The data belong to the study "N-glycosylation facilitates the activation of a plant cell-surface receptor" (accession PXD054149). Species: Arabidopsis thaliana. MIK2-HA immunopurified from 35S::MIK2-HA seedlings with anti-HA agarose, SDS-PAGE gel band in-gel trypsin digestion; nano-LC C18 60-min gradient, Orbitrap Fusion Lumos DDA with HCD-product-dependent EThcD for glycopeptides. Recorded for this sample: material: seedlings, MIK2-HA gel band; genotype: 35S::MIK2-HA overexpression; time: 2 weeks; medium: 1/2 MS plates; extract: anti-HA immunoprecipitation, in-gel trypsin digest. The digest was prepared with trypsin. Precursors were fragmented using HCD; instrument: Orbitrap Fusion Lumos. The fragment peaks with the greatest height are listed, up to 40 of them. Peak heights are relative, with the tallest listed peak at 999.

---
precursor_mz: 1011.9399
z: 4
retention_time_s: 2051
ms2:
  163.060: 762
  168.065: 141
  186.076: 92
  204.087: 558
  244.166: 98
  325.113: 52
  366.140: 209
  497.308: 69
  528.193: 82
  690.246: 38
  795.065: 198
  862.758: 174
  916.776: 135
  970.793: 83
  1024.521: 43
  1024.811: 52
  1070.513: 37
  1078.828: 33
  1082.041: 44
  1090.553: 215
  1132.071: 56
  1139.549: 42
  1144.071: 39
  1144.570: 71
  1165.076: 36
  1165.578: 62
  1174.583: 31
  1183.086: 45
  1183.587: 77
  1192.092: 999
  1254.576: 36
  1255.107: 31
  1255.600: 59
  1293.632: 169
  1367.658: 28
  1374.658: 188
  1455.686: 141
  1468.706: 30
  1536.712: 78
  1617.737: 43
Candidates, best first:
* GGKLEN[Glycan:HexNAc2Hex9]LTLDDNHFEGPVPK | 90%
Mods: an N-glycan of composition HexNAc2Hex9 on N6 | Elemental formula: C166H266N28O87 | Monoisotopic mass: 4043.7251 Da | Precursor error: +1.3 ppm | Neutral mass: 4043.730 Da | Residues whose order the peaks leave open: G1-L7, N12-E15, G16-V18, P19-K20
Peaks accounted for: 168.065 oxonium HexNAc-2H2O, 186.076 oxonium HexNAc-H2O, 204.087 oxonium HexNAc, 244.166 y2, 366.140 oxonium HexHexNAc, 497.308 y5, 528.193 oxonium Hex2HexNAc, 795.065 Y1^3+, 862.758 Y2^3+, 916.776 Y3^3+, 970.793 Y4^3+, 1024.521 y9, 1024.811 Y5^3+, 1090.553 Y0^2+, 1139.549 y10, 1192.092 Y1^2+, 1254.576 y11, 1293.632 Y2^2+, 1367.658 y12, 1374.658 Y3^2+, 1455.686 Y4^2+, 1468.706 y13, 1536.712 Y5^2+